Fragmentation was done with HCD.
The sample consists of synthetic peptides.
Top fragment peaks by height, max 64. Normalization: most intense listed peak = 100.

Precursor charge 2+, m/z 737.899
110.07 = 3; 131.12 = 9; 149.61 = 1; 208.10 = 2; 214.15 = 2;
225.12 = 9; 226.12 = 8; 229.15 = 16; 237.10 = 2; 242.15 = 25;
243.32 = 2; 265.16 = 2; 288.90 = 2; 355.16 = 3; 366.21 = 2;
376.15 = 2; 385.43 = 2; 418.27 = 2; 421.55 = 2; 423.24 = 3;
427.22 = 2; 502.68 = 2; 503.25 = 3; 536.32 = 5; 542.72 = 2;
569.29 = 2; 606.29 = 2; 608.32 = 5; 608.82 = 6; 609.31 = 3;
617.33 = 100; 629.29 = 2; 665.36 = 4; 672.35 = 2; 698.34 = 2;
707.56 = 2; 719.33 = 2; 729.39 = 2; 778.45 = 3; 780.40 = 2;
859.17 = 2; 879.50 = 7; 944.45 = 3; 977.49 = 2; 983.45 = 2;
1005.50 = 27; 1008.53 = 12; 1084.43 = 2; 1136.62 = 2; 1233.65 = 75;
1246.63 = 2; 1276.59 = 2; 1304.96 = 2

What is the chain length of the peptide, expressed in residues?
13 residues.

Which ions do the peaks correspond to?
y11 2+ at 617.33, y11 at 1233.65, b2 at 242.15, y2 at 229.15, y9 at 1008.53, b2-NH3 at 225.12, int(QP) at 226.12, y8 at 879.50, y11-NH3 2+ at 608.82, y11-H2O 2+ at 608.32, y5 at 536.32, y6 at 665.36, y7 at 778.45, int(PQE) at 355.16, immonium H at 110.07, y4 at 423.24, int(PQETL) at 569.29, b12 2+ at 672.35, int(PQETLE) at 698.34, y3 at 366.21, precursor-NH3 2+ at 729.39, b11 at 1246.63, a2 at 214.15

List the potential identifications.
IQPQETLELGHPI [secure]